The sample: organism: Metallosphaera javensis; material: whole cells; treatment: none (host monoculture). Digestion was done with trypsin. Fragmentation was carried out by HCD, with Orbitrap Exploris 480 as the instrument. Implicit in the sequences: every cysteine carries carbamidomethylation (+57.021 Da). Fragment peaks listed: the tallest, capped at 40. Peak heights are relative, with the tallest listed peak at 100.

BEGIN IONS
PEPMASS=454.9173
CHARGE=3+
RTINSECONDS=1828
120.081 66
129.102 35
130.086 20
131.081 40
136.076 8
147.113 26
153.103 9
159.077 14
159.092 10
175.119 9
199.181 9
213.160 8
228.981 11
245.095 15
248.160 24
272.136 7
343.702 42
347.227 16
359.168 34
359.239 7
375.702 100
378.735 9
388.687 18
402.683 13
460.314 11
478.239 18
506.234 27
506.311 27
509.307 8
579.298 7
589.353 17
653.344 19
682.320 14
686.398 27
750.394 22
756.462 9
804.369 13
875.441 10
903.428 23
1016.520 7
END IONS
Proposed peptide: RDSFTGT[Dehydrated]GVIVTK
Confidence in the match: leaning
Next best: RDSFT[Dehydrated]GTGVIVTK (doubtful)
Labelled peaks, taking the likeliest candidate: y1 at 147.113 | y2 at 248.160 | y3 at 347.227 | y4 at 460.314 | y8 at 756.462 | y8++ at 378.735 | b2 at 272.136 | b3 at 359.168 | b4 at 506.234 | b8 at 804.369 | b8++ at 402.683 | b9 at 903.428 | b10 at 1016.520 | y1-H2O at 129.102 | y1-NH3 at 130.086 | a4 at 478.239 | a9 at 875.441 | imm(F) at 120.081